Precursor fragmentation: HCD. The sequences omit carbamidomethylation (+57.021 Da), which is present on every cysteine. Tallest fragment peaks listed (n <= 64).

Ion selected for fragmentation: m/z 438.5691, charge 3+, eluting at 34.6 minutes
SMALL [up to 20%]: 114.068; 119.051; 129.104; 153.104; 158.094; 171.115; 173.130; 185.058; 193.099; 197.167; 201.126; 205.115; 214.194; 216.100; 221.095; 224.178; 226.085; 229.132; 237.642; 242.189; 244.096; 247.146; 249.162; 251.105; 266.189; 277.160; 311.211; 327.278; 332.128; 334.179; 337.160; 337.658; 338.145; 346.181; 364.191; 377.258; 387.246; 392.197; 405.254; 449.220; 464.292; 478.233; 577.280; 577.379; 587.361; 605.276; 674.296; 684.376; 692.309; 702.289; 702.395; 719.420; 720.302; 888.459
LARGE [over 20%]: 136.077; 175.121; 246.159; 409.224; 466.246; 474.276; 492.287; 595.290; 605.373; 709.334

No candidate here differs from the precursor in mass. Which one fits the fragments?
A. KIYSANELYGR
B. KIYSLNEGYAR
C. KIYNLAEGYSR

Pick B, KIYSLNEGYAR. Looking at matched b and y ions, we get 4 for A, 12 for B and 3 for C.

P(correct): 99%
Annotation: y1 at 175.12; y2 at 246.16; y3 at 409.22; y3^2 at 205.12; y4 at 466.25; y5 at 595.29; y6 at 709.33; b2 at 242.19; b3 at 405.25; b4 at 492.29; b5 at 605.37; b6 at 719.42; y1-NH3 at 158.09; y2-NH3 at 229.13; y3-NH3 at 392.20; y4-NH3 at 449.22; y5-H2O at 577.28; y6-NH3 at 692.31; b2-H2O at 224.18; b3-H2O at 387.25; b4-H2O at 474.28; b4-H2O^2 at 237.64; b5-H2O at 587.36; b6-NH3 at 702.40; b8-NH3 at 888.46; a2 at 214.19; a3 at 377.26; a4 at 464.29; a5 at 577.38; internal SL-CO at 173.13; internal GY-CO at 193.10; internal SL at 201.13; internal NE-CO at 216.10; internal GY at 221.10; internal NE-H2O at 226.09; internal NE at 244.10; internal IY-CO at 249.16; internal YS at 251.11; internal IY at 277.16; internal IYS-H2O at 346.18; internal IYS at 364.19; internal YSLN at 478.23; imm Y at 136.08